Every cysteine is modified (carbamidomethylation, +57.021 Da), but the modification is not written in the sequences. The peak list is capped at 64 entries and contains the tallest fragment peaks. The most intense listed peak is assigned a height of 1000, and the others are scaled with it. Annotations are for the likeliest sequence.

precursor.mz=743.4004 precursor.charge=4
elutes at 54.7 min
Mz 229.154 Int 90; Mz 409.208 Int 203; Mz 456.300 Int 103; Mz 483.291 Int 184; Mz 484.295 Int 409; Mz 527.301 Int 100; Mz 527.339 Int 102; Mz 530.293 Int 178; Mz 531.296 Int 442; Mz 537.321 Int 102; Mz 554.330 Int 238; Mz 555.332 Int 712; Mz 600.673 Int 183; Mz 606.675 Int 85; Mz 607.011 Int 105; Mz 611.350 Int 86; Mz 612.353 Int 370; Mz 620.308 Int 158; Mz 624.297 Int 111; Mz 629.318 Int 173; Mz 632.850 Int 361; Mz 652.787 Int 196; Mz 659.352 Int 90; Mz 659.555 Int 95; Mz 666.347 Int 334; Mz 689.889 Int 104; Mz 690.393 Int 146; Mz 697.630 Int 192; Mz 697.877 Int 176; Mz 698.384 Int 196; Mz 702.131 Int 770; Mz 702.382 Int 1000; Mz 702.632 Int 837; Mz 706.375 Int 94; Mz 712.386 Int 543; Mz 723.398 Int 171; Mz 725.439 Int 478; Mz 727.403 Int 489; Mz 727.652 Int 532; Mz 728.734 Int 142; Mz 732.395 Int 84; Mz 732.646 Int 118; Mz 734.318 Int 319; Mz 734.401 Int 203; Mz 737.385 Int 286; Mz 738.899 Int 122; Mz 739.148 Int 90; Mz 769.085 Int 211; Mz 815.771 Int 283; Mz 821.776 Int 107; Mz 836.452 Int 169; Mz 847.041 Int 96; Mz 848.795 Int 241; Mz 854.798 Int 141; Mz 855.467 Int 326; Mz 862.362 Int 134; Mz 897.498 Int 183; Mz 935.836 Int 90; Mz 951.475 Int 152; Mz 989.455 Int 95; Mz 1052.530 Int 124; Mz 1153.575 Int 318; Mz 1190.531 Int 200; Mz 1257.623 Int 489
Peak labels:
409.21	y3
666.35	y6
737.39	y7
836.45	y8
951.48	y9
1052.53	y10
1153.58	y11
527.30	b10 2+
632.85	b12 2+
606.68	b18 3+
712.39	b21 3+
769.09	b23 3+
821.78	b25 3+
854.80	b26 3+
897.50	b27 3+
935.84	b28 3+
727.40	parent-CH4SO 4+
738.90	parent-H2O 4+
739.15	parent-NH3 4+
554.33	PKAGTV internal
607.01	b18 3+ iso1
727.65	parent-CH4SO 4+ iso1
Proposed peptide: GRVLGPRGLM[Oxidation]PNPKAGTVTTDVAGTVKDF (confidence 90%)
Calculated mass: 2969.5757 Da; Protein: Ribosomal protein (CHLRE_02g088900v5, A8I8Z4); Position in protein: 188-216; Taxon: Chlamydomonas reinhardtii; Measured neutral mass: 2969.572 Da; Residues the ladder does not order: G1-M10, P11-N12, P13-V18, G24-T25

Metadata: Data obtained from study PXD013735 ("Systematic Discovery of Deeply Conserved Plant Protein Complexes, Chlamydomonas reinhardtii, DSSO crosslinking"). Sample organism: Chlamydomonas reinhardtii. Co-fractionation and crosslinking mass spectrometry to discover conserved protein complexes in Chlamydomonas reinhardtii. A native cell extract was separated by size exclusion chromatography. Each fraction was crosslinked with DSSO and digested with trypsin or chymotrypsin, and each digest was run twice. Sample details: run type: fraction series; strain: UTEX 90; material: whole-cell native extract; treatment: DSSO crosslinking (0.5 mM, 1 hour); extract: size exclusion chromatography fraction of native extract; fraction: SEC fraction 6. Digestion of the proteins employed chymotrypsin. The mass spectrometer used was Orbitrap Fusion Lumos, with CID as the fragmentation method.